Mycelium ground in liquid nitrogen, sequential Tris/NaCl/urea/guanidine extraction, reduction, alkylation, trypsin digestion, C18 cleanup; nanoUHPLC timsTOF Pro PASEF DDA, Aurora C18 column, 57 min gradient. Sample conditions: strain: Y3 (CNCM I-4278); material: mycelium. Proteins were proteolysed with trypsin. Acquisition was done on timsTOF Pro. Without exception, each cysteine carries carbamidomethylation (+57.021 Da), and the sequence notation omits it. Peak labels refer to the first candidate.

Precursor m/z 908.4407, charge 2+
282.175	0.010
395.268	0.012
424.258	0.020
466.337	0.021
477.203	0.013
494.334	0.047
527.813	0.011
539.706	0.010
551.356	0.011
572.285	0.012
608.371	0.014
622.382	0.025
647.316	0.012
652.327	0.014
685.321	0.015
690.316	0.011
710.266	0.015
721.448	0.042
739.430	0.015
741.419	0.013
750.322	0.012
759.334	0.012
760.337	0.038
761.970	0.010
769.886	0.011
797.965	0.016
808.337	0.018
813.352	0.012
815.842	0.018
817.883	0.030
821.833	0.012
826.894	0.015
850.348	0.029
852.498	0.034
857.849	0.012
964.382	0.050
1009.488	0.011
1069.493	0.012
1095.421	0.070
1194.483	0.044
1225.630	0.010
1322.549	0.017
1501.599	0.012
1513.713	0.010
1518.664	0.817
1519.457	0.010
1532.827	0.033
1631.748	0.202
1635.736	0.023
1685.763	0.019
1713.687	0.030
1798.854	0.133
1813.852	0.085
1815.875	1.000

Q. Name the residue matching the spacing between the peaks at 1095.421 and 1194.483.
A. The peaks are 99.062 apart, matching valine (V) with residue mass 99.068.

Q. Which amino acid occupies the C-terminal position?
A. R, arginine.

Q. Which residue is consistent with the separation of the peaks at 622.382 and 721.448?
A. Observed difference: 99.066. Matching residue: valine (V). Residue mass: 99.068.

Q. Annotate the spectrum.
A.
y_7	690.316
y_8	850.348
y_9	964.382
y_10	1095.421
y_11	1194.483
y_13	1322.549
y_15	1518.664
y_16	1631.748
b_4	395.268
b_5	494.334
b_6	551.356
b_7	622.382
b_8	721.448
b_9	852.498
b_15	1513.713
y_10-NH3++	539.706
y_17-NH3	1685.763
a_5	466.337
p	1815.875

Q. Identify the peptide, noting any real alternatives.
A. LALPVGAVMNCADNSGAR
Certainty: confident, 99%

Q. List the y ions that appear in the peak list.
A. y7, y8, y9, y10, y11, y13, y15 and y16.

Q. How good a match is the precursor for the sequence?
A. theoretical_mz=908.4456; error=-5.4 ppm.

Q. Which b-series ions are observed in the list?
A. b4, b5, b6, b7, b8, b9 and b15.

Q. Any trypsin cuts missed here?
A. There are none.